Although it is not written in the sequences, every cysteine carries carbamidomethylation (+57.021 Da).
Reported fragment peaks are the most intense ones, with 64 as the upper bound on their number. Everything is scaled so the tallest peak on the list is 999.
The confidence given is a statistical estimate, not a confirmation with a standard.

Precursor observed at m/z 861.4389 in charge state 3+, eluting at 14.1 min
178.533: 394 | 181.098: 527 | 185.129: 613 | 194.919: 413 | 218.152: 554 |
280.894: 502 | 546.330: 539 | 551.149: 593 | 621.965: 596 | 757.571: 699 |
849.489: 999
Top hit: ALLEGHFLLSSGFHSNYYLQSAK, possible
Fragment annotation:
178.533: 394 [n/a] | 181.098: 527 [n/a] | 185.129: 613 [b2] | 194.919: 413 [n/a] | 218.152: 554 [y2] |
280.894: 502 [n/a] | 546.330: 539 [y5] | 551.149: 593 [n/a] | 621.965: 596 [n/a] | 757.571: 699 [n/a] |
849.489: 999 [n/a]

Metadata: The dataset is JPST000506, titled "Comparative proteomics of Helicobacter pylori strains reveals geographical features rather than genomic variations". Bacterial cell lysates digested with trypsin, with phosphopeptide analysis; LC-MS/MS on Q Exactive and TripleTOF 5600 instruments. The sample: organism: Helicobacter pylori. The peptides result from digestion with trypsin.